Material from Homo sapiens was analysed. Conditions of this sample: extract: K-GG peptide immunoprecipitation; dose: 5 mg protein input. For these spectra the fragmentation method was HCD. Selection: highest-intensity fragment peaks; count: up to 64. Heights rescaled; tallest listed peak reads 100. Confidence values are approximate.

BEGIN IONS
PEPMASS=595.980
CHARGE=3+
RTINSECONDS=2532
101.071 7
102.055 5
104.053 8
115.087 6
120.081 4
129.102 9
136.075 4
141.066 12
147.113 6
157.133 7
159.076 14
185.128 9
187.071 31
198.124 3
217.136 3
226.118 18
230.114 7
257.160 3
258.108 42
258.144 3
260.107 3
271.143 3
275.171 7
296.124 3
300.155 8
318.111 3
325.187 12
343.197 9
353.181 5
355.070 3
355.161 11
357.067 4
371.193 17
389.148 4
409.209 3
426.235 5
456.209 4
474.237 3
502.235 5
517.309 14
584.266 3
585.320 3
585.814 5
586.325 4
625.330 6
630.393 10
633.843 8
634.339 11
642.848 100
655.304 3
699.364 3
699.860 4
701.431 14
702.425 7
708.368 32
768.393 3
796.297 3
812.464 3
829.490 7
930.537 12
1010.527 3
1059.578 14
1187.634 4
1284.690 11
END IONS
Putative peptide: ADALMPQETQALKQ[Deamidated]KI 30%; else ADALMPQETQ[Deamidated]ALKQKI 25%; else ADALMPQ[Deamidated]ETQALKQKI 25%
Neutral mass: 1784.918 Da
Peak assignments for the first candidate: 1284.690 [y11], 708.368 [y12^2], 187.071 [b2], 258.108 [b3], 371.193 [b4], 502.235 [b5], 699.364 [b13^2], 585.320 [y10-H2O^2], 585.814 [y10-NH3^2], 634.339 [y11-NH3^2], 699.860 [y12-NH3^2], 353.181 [b4-H2O], 159.076 [a2], 230.114 [a3], 343.197 [a4], 474.237 [a5], 300.155 [internal DAL], 355.161 [internal PQE], 456.209 [internal PQET], 584.266 [internal PQETQ], 655.304 [internal PQETQA], 101.071 [immonium Q], 102.055 [immonium E], 104.053 [immonium M]